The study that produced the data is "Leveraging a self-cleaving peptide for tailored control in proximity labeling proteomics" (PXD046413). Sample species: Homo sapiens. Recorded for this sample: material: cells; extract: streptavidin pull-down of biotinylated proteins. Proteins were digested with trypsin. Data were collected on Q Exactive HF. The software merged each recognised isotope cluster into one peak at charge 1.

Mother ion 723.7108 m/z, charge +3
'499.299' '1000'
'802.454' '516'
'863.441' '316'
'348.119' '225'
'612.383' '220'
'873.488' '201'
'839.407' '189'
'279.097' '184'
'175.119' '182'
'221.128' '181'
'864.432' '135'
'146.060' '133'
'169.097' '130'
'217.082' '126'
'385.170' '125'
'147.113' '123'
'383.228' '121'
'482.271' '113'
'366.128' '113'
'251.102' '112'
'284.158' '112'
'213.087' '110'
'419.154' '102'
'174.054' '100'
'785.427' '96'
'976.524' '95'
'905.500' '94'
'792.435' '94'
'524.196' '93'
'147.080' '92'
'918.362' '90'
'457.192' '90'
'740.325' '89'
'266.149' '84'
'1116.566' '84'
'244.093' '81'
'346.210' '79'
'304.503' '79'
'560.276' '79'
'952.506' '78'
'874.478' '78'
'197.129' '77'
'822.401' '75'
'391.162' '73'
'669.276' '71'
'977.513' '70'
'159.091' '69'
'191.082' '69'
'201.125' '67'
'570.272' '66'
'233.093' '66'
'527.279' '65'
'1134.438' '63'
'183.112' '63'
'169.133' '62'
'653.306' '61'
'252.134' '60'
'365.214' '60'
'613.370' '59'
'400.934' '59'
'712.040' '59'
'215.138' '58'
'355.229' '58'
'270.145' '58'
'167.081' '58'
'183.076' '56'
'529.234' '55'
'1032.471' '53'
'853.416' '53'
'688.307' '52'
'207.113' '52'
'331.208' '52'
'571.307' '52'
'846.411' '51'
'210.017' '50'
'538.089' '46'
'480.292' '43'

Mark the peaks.
imm. W at 159.09, a2 at 169.13, y1 at 175.12, b2 at 197.13, b3-H2O at 266.15, b3 at 284.16, y3 at 331.21, b4-H2O at 365.21, b4 at 383.23, internal PETE at 457.19, y5-NH3 at 482.27, y5 at 499.30, internal PETEL at 570.27, y6 at 612.38, y7-NH3 at 785.43, y7 at 802.45, b8 at 839.41, y8 at 873.49, b9 at 952.51, y10 at 1116.57

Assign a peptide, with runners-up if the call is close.
VPSVPETELTDQAW[+3.9949]LPAGVR
ID confidence: probable